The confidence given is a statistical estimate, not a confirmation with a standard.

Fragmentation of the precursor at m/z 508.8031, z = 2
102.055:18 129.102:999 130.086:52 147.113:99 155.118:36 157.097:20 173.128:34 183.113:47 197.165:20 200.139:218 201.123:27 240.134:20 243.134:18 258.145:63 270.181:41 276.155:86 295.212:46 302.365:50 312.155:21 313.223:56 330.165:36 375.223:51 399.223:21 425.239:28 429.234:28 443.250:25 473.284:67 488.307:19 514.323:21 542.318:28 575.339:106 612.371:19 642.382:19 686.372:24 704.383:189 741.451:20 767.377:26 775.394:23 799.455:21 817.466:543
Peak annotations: 147.113 y_1 +K; 276.155 y_2 +E; 375.223 y_3 +V; 488.307 y_4 +L; 575.339 y_5 +S; 704.383 y_6 +E; 817.466 y_7 +L; 473.284 y_8^2 +K; 200.139 b_2 +AK; 313.223 b_3 +L; 642.382 b_6 +ESL; 741.451 b_7 +V; 129.102 y_1-H2O; 130.086 y_1-NH3; 258.145 y_2-H2O; 686.372 y_6-H2O; 799.455 y_7-H2O; 183.113 b_2-NH3; 295.212 b_3-H2O; 425.239 b_4-NH3; 173.128 int SL-CO; 201.123 int SL; 243.134 int LE; 312.155 int LES-H2O; 330.165 int LES; 429.234 int ESLV; 443.250 int LESL; 102.055 immonium E
Putative IDs:
- AKLESLVEK, probability 99%
Molecular formula: C45H81N11O15 | Calculated mass: 1015.5914 Da | Mass error: +0.3 ppm | Matched intensity: 90% | Cleavages seen: 8 of 8 | Measured neutral mass: 1015.592 Da

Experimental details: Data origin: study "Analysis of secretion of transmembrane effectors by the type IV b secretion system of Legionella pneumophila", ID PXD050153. The sample under study is from Legionella pneumophila. The digest was prepared with trypsin. Peptides were fragmented with HCD and the spectra were recorded on Q Exactive.